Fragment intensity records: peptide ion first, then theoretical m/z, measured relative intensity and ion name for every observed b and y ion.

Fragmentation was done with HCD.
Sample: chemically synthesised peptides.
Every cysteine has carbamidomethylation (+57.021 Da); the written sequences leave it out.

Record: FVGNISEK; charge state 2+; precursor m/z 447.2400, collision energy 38
147.113 999 y1
276.155 241 y2
363.187 619 y3
476.271 143 y4
590.314 70 y5
647.336 859 y6
746.404 155 y7

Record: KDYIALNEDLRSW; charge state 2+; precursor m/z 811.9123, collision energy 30
205.097 28 y1
244.129 485 b2
292.129 62 y2
407.193 351 b3
448.230 117 y3
460.217 12 y7²⁺
516.759 3 y8²⁺
520.277 306 b4
552.278 3 y9²⁺
561.314 850 y4
591.314 258 b5
608.820 8 y10²⁺
666.351 109 b11²⁺
676.341 130 y5
690.351 9 y11²⁺
704.398 168 b6
709.867 53 b12²⁺
805.384 162 y6
818.441 24 b7
919.427 522 y7
947.483 21 b8
1032.511 511 y8
1062.510 147 b9
1103.548 999 y9
1175.594 16 b10
1216.632 252 y10
1331.695 6 b11
1379.695 203 y11
1494.722 180 y12

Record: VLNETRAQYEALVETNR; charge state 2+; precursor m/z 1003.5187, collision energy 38
175.119 999 y1
213.160 525 b2
289.162 198 y2
327.203 251 b3
390.210 735 y3
456.245 95 b4
456.749 47 b8²⁺
519.252 300 y4
538.280 58 b9²⁺
557.293 61 b5
602.801 149 b10²⁺
618.321 233 y5
638.320 136 b11²⁺
694.862 23 b12²⁺
713.394 266 b6
725.376 90 y12²⁺
731.405 244 y6
775.900 524 y13²⁺
784.431 98 b7
802.442 586 y7
840.421 51 y14²⁺
897.442 53 y15²⁺
912.490 193 b8
931.484 346 y8
953.984 41 y16²⁺
1075.553 67 b9
1094.548 451 y9
1204.596 483 b10
1222.606 304 y10
1275.633 479 b11
1293.643 580 y11
1388.717 322 b12
1487.785 105 b13
1616.828 135 b14
1831.918 66 b16

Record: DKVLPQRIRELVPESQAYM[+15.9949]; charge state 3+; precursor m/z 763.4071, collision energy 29
166.053 733 y1
244.129 56 b2
329.117 538 y2
343.198 41 b3
400.154 87 y3
456.282 29 b4
674.907 23 b11²⁺
724.441 246 b12²⁺
837.489 139 b14²⁺
837.494 139 b7
841.340 65 y7
881.005 127 b15²⁺
916.970 100 y15²⁺
945.034 425 b16²⁺
973.512 72 y16²⁺
980.552 999 b17²⁺
1023.046 120 y17²⁺
1062.084 555 b18²⁺